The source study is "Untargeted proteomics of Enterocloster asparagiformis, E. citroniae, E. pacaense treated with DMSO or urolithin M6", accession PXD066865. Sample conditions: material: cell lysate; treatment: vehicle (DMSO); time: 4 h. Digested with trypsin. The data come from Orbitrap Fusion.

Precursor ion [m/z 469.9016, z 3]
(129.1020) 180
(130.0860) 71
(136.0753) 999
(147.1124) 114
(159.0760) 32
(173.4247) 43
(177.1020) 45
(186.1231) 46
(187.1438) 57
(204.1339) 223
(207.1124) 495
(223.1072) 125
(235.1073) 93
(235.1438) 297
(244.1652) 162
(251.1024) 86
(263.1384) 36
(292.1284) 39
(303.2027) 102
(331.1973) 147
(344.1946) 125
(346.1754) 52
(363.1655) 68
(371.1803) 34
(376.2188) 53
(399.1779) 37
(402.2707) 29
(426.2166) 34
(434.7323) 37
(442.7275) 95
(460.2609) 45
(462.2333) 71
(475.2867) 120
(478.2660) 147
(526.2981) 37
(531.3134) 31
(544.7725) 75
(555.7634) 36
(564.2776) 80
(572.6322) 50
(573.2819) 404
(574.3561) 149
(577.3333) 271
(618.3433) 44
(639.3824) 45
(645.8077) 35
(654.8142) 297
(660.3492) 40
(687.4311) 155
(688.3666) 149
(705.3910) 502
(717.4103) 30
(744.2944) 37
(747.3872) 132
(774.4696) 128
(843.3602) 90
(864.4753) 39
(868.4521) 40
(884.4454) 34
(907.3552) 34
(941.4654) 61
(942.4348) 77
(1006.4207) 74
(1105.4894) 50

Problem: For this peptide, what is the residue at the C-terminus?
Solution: K = lysine.

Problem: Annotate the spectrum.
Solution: 136.0753 immonium Y, 573.2819 y11++, 235.1438 a2+, 654.8142 y12++, 204.1339 y2+, 129.1020 y1-H2O+, 747.3872 y7+, 147.1124 y1+, 303.2027 y3+, 442.7275 y8++, 564.2776 y11-H2O++, 544.7725 y10++, 1006.4207 b9+, 130.0860 y1-NH3+, 462.2333 y9-H2O++, 941.4654 y9+, 1105.4894 b10+, 186.1231 y2-H2O+, 660.3492 y6+, 399.1779 GFGH internal, 263.1384 b2+, 645.8077 y12-H2O++, 884.4454 y8+, 531.3134 y5+, 402.2707 y4+

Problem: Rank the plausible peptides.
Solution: VYGFGHSEEVVGK 99%
Looks chimeric with: AYQVFSPK (2+, m/z 470.25): 235.1073 b2+, 244.1652 y2+, 331.1973 y3+, 363.1655 b3+, 478.2660 y4+, 577.3333 y5+, 705.3910 y6+, 868.4521 y7+